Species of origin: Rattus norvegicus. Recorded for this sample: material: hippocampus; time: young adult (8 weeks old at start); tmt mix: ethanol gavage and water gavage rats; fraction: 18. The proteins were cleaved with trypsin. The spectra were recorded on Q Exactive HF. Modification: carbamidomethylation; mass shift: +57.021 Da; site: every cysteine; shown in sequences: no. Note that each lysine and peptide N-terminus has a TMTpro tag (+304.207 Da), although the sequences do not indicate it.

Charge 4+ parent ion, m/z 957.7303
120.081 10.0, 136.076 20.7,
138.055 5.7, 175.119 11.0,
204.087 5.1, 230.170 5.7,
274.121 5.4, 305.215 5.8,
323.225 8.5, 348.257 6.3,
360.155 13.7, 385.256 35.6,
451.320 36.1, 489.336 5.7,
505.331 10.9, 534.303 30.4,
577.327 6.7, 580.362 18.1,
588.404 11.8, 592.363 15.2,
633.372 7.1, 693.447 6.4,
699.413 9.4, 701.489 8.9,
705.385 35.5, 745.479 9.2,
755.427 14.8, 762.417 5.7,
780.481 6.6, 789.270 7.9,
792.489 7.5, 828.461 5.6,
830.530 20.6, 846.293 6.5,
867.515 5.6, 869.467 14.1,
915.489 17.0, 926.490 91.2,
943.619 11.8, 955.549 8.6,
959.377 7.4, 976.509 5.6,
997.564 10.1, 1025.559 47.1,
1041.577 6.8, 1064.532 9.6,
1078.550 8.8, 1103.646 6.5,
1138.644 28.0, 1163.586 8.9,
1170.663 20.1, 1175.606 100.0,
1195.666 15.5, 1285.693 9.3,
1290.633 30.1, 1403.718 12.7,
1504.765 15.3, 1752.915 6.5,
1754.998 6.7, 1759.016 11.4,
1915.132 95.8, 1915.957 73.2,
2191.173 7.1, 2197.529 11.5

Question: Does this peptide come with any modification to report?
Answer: None.

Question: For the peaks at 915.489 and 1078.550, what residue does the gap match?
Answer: Difference 163.061, in line with tyrosine (Y) (residue mass 163.063).

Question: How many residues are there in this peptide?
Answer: 32 residues.

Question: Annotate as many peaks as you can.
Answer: 175.119 y1, 385.256 y3, 699.413 y6, 828.461 y7, 915.489 y8, 1078.550 y9, 1175.606 y10, 1290.633 y11, 1403.718 y12, 1504.765 y13, 505.331 b2, 592.363 b3, 755.427 b4, 869.467 b5, 926.490 b6, 1025.559 b7, 1138.644 b8, 1195.666 b9, 997.564 a7, 136.076 immonium Y, 305.215 cleaved tag

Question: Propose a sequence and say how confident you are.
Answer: TVSYNGVLGPECGTEDINLTLDPYSENSIPLR
Confidence: confident, 99%